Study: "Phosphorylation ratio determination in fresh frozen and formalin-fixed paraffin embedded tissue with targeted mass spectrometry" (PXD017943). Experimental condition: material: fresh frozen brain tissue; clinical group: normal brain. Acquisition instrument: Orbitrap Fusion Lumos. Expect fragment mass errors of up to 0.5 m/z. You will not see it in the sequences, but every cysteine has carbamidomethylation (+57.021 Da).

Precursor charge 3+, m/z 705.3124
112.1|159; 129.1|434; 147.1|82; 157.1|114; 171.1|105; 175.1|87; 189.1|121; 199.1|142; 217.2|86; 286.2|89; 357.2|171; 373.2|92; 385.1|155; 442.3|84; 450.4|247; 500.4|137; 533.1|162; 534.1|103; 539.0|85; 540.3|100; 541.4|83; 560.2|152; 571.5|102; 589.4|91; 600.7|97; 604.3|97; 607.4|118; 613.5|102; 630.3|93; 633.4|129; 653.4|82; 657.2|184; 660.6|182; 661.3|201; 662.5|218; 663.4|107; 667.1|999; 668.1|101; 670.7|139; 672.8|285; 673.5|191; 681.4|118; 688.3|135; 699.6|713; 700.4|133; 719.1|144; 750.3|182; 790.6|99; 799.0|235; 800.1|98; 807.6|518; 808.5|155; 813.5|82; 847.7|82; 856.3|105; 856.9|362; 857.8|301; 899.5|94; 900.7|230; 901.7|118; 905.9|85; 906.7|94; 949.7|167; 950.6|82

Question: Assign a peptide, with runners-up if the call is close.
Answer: ESSVDCLKES(ph)PNKQQER (prob. 0.99)

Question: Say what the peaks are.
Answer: 157.1 -> y1-H2O; 175.1 -> y1; 189.1 -> a2; 199.1 -> b2-H2O; 217.2 -> b2; 286.2 -> y2-H2O or b3-H2O; 385.1 -> b4-H2O; 450.4 -> y7++; 560.2 -> y4; 662.5 -> y10++ or y16+++; 672.8 -> precursor-H3PO4+++; 688.3 -> y5; 699.6 -> precursor-H2O+++; 719.1 -> y11++; 799.0 -> y12++; 807.6 -> y13-H3PO4++; 856.3 -> y13++; 899.5 -> y7; 905.9 -> b15++ or y14++; 949.7 -> y15++

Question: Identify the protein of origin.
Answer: Unconventional myosin-IXa (MYO9A, B2RTY4), residues 1221 to 1237.

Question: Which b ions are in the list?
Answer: b2.

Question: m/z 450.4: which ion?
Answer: m/z 450.4 is assigned as y7++, that is, the last 7 residues (PNKQQER), charge 2+.

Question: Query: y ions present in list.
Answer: y1, y4, y5, y7, y11, y12, y13 and y15.